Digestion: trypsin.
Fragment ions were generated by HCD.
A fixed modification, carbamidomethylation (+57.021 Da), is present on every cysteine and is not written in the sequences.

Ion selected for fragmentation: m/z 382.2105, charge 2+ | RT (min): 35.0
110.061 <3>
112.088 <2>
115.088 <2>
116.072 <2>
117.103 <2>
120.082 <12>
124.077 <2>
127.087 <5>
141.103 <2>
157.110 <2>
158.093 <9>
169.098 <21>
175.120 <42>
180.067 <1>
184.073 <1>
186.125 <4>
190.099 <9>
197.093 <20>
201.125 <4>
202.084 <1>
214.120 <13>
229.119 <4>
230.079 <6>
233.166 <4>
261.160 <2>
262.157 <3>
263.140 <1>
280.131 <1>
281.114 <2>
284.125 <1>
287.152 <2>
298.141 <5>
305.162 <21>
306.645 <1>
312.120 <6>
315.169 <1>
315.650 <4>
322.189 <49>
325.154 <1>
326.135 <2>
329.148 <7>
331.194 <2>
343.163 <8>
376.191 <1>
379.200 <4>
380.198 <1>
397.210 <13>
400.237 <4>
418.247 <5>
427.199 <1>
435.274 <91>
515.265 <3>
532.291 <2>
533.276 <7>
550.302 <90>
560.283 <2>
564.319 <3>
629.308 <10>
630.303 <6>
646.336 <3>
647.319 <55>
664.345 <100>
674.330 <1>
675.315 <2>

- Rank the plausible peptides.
  VNDLFR (0.99)

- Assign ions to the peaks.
  112.09 is imm(R-NH3); 120.08 is imm(F); 157.11 is y1-H2O; 158.09 is y1-NH3; 175.12 is y1; 186.13 is a2; 197.09 is b2-NH3; 201.13 is int. DL-CO; 202.08 is int. ND-CO; 214.12 is b2; 229.12 is int. DL; 230.08 is int. ND; 233.17 is int. LF-CO; 261.16 is int. LF; 305.16 is y2-NH3; 312.12 is b3-NH3; 322.19 is y2; 329.15 is b3; 343.16 is int. NDL; 376.19 is int. DLF; 418.25 is y3-NH3; 435.27 is y3; 532.29 is y4-H2O; 533.28 is y4-NH3; 550.30 is y4; 646.34 is y5-H2O; 647.32 is y5-NH3; 664.35 is y5

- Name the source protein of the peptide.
  Uridine-cytidine kinase-like 1 (UCKL1, Q9NWZ5), residues 512 to 517.

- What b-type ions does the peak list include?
  b2 and b3.

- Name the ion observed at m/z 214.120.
  The peak at m/z 214.120 is b2: the first 2 residues (VN), charge 1+.

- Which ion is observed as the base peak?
  The m/z 664.345 peak is y5, meaning the last 5 residues (NDLFR), charge 1+.